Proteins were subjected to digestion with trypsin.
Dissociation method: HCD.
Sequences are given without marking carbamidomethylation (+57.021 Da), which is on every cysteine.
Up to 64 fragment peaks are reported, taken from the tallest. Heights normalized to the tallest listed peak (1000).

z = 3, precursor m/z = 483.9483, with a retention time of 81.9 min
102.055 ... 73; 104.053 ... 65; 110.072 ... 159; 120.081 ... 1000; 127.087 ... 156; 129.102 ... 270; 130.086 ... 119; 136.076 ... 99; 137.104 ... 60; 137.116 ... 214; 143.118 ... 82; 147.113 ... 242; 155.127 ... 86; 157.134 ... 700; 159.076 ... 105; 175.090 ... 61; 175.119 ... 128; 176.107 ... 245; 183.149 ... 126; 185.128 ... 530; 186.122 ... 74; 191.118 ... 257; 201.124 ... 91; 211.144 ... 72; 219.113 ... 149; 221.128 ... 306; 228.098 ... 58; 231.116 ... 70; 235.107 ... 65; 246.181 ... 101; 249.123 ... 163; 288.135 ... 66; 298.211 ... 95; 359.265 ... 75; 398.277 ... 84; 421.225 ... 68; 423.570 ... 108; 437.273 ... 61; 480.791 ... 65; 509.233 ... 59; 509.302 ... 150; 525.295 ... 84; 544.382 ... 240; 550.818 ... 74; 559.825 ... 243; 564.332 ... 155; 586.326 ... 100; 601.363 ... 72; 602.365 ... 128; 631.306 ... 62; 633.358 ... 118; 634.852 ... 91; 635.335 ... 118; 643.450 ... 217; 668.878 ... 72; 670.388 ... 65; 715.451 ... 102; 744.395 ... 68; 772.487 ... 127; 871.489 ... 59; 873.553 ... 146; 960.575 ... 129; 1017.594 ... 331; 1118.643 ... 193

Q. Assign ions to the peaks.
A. 147.113 (y1 +K); 246.181 (y2 +V); 359.265 (y3 +L); 544.382 (y5 +GK); 643.450 (y6 +V); 772.487 (y7 +E); 437.273 (y8^2 +T); 960.575 (y9 +S); 480.791 (y9^2); 1017.594 (y10 +G); 509.302 (y10^2); 1118.643 (y11 +T); 559.825 (y11^2); 633.358 (y12^2 +F); 668.878 (y13^2 +A); 185.128 (b2 +IA); 129.102 (y1-H2O); 130.086 (y1-NH3); 550.818 (y11-H2O^2); 157.134 (a2); 159.076 (internal-TG); 186.122 (internal-GK); 191.118 (internal-AF-CO); 219.113 (internal-AF); 221.128 (internal-FT-CO); 249.123 (internal-FT); 398.277 (internal-VGKL); 102.055 (immonium E); 120.081 (immonium F)

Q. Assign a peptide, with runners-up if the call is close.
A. IAFTGSTEVGKLVK
Reliability: very high

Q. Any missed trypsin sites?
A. 1; cleavage was missed after K11.

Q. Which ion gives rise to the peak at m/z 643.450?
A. The peak at m/z 643.450 belongs to y6, i.e. the last 6 residues (VGKLVK), charge 1+.

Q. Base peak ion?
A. The ion immonium F gives the peak at m/z 120.081; it corresponds to the immonium ion of phenylalanine.